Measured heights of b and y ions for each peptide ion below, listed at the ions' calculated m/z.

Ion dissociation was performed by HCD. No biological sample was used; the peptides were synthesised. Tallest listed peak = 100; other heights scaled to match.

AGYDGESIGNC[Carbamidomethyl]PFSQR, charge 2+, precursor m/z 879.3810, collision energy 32
mz 129.0659 intensity 2 [b2] | mz 175.1190 intensity 14 [y1] | mz 292.1292 intensity 6 [b3] | mz 303.1775 intensity 9 [y2] | mz 390.2096 intensity 19 [y3] | mz 407.1561 intensity 13 [b4] | mz 464.1776 intensity 3 [b5] | mz 537.2780 intensity 4 [y4]
mz 593.2202 intensity 5 [b6] | mz 634.3307 intensity 47 [y5] | mz 680.2522 intensity 4 [b7] | mz 793.3363 intensity 1 [b8] | mz 794.3614 intensity 24 [y6] | mz 908.4043 intensity 15 [y7] | mz 965.4258 intensity 100 [y8] | mz 1078.5099 intensity 23 [y9]
mz 1124.4313 intensity 1 [b11] | mz 1165.5419 intensity 41 [y10] | mz 1294.5845 intensity 6 [y11] | mz 1351.6060 intensity 15 [y12] | mz 1466.6328 intensity 6 [y13]

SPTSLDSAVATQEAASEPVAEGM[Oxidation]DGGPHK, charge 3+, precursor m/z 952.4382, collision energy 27
mz 147.1128 intensity 4 [y1] | mz 185.0921 intensity 9 [b2] | mz 286.1397 intensity 9 [b3] | mz 373.1718 intensity 9 [b4] | mz 381.2245 intensity 4 [y3] | mz 486.2558 intensity 9 [b5] | mz 495.2674 intensity 13 [y5] | mz 507.7191 intensity 4 [y10^2]
mz 601.2828 intensity 17 [b6] | mz 605.7797 intensity 57 [y12^2] | mz 670.3010 intensity 9 [y13^2] | mz 713.8170 intensity 4 [y14^2] | mz 749.3356 intensity 9 [y15^2] | mz 759.3519 intensity 13 [b8] | mz 784.8541 intensity 9 [y16^2] | mz 814.3512 intensity 22 [y8]
mz 858.4203 intensity 30 [b9] | mz 929.4575 intensity 22 [b10] | mz 963.9285 intensity 9 [y19^2] | mz 999.4471 intensity 17 [y20^2] | mz 1014.4309 intensity 30 [y10] | mz 1030.5051 intensity 4 [b11] | mz 1048.9813 intensity 13 [y21^2] | mz 1084.4999 intensity 9 [y22^2]
mz 1113.4994 intensity 9 [y11] | mz 1128.0159 intensity 9 [y23^2] | mz 1158.5637 intensity 9 [b12] | mz 1185.5293 intensity 22 [y24^2] | mz 1210.5521 intensity 100 [y12] | mz 1242.0714 intensity 9 [y25^2] | mz 1285.5874 intensity 9 [y26^2] | mz 1287.6063 intensity 9 [b13]
mz 1336.1112 intensity 4 [y27^2] | mz 1339.5947 intensity 9 [y13] | mz 1358.6434 intensity 4 [b14] | mz 1426.6267 intensity 22 [y14] | mz 1497.6638 intensity 9 [y15]

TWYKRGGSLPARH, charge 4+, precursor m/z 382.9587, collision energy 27
mz 156.0768 intensity 13 [y1] | mz 240.6375 intensity 68 [y4^2] | mz 288.1343 intensity 20 [b2] | mz 312.1779 intensity 6 [y2] | mz 360.2125 intensity 3 [y10^3] | mz 383.2150 intensity 63 [y3] | mz 414.5669 intensity 33 [y11^3] | mz 458.5861 intensity 3 [b12^3]
mz 468.7379 intensity 8 [b8^2] | mz 475.7676 intensity 3 [y9^2] | mz 476.5934 intensity 16 [y12^3] | mz 480.2677 intensity 100 [y4] | mz 525.2800 intensity 6 [b9^2] | mz 539.8151 intensity 12 [y10^2] | mz 621.3467 intensity 14 [y11^2]